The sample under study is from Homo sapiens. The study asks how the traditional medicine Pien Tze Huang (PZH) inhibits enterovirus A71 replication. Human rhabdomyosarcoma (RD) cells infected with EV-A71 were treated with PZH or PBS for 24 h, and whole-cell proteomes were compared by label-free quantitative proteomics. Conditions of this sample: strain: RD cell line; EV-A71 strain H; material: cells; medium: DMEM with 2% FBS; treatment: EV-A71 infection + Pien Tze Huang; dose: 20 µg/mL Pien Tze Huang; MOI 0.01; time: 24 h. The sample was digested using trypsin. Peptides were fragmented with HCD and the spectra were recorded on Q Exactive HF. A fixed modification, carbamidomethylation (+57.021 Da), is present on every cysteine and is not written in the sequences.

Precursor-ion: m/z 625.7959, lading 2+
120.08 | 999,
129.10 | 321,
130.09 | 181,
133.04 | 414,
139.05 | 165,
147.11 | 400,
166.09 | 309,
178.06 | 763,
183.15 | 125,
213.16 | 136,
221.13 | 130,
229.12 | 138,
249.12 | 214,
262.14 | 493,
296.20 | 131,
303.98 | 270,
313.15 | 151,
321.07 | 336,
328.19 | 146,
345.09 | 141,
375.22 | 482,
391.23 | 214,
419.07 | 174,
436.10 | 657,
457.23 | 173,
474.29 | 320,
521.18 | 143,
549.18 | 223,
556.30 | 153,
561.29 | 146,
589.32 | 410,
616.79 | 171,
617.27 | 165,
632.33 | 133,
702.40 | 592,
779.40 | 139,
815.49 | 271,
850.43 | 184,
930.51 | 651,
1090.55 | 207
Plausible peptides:
* CCDILDVLDK, probability 0.99
Mass error: +7.2 ppm; Source protein: 14-3-3 protein epsilon (YWHAE, P62258); Protein positions: 97-106; Species: Homo sapiens; Peptide ends: one end was not made by the enzyme
Ions assigned: {"y1-H2O": 129.10, "y1-NH3": 130.09, "a1": 133.04, "y1": 147.11, "int(VL)": 213.16, "int(DI)": 229.12, "y2": 262.14, "b2": 321.07, "int(LDV)": 328.19, "y3": 375.22, "b3": 436.10, "int(DILD)": 457.23, "y4": 474.29, "a4": 521.18, "b4": 549.18, "y5": 589.32, "parent-H2O^2": 616.79, "parent-NH3^2": 617.27, "y6": 702.40, "y7": 815.49, "y8": 930.51, "y9": 1090.55}